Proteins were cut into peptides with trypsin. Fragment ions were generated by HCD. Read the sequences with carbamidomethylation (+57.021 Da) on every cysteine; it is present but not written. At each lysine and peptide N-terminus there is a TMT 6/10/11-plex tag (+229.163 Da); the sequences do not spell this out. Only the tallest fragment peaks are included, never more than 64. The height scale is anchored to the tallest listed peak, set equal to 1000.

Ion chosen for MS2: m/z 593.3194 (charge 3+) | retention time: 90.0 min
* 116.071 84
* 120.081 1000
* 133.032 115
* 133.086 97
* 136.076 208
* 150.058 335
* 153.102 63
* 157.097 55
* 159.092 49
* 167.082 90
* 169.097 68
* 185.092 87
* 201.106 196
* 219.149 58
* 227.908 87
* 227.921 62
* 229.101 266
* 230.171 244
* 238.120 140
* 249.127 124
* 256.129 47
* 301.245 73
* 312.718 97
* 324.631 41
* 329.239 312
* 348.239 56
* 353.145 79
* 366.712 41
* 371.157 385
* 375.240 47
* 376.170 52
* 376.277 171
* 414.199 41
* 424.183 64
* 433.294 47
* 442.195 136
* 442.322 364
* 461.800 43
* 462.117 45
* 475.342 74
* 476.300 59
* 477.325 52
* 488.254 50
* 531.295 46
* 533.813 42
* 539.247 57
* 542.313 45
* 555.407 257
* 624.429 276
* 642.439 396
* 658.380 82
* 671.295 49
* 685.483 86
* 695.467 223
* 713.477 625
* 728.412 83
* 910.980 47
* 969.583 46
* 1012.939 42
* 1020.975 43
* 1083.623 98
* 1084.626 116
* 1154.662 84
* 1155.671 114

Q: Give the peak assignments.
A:
- Imm-F, 120.081
- b5, 713.477
- b4, 642.439
- internal PSAD, 371.157
- b2, 442.322
- y1, 150.058
- b1, 329.239
- b4-H2O, 624.429
- internal PM, 229.101
- b3, 555.407
- cleaved tag, 230.171
- b5-H2O, 695.467
- internal PM-CO, 201.106
- internal SAP-H2O, 238.120
- internal PSADA, 442.195
- y2, 249.127
- b9 13C, 1084.626
- b10 13C, 1155.671
- b9, 1083.623
- internal PS-H2O, 167.082
- internal PS, 185.092
- a5, 685.483
- b10, 1154.662
- a1, 301.245
- internal AP, 169.097
- internal PSADAP, 539.247
- internal PS-CO, 157.097
- internal PMF, 376.170
- internal SAP, 256.129

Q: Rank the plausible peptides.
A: VIISAPSADAPMFVM (0.99)

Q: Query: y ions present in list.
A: y1 and y2.

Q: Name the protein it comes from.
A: Glyceraldehyde-3-phosphate dehydrogenase (GAPDH, P04406), residues 119 to 133.

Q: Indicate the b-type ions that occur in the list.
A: b1, b2, b3, b4, b5, b9 and b10.

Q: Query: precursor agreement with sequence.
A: Compared with the calculated m/z (593.3192), the error amounts to +0.4 ppm.